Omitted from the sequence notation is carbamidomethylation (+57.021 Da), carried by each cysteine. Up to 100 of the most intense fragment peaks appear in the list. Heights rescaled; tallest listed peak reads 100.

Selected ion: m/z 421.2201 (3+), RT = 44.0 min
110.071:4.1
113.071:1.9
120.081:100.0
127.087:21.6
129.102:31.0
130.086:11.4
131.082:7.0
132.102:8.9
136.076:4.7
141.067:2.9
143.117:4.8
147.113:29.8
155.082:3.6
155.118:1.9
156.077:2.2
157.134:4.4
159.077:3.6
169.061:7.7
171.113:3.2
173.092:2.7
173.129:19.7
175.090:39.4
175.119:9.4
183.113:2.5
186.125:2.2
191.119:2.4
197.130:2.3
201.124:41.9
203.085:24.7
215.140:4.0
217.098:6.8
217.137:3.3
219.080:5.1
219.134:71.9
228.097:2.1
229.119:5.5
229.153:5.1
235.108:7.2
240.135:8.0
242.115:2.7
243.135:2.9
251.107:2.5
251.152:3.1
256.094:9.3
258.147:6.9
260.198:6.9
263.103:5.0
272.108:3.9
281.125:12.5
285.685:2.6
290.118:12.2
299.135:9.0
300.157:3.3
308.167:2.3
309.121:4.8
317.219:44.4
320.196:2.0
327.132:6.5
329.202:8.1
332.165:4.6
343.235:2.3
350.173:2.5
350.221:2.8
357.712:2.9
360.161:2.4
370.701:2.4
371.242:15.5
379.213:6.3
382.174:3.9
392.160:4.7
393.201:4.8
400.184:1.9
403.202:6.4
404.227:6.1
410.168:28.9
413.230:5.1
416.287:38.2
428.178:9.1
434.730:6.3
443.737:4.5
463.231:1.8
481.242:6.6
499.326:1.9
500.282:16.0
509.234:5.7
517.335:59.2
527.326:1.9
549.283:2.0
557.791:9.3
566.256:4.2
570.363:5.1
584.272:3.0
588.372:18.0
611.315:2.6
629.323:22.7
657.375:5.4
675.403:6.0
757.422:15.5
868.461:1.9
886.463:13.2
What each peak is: y1 at 175.119, y3 at 371.242, y3++ at 186.125, y4 at 500.282, y5 at 629.323, y6 at 757.422, y6++ at 379.213, y7 at 886.463, y7++ at 443.737, y9++ at 557.791, b2 at 263.103, y5-H2O at 611.315, y6-NH3++ at 370.701, y7-H2O at 868.461, y7-H2O++ at 434.730, y9-NH3++ at 549.283, b5-H2O++ at 308.167, a2 at 235.108, F immonium at 120.081
Peptide candidates:
1) FDIEKEEPVR | secure
PTMs: none
Chemical formula: C56H88N14O19
Monoisotopic mass: 1260.6350 Da
Precursor error: +2.7 ppm
Share of listed intensity explained: 24%
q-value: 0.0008
Stretches of unproven order: P8-V9

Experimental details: The sample was sourced from Danio rerio. Conditions of this sample: material: gut; genotype: wild type. Proteolysis: trypsin. Mass spectrometer Orbitrap Exploris 480, fragmentation HCD.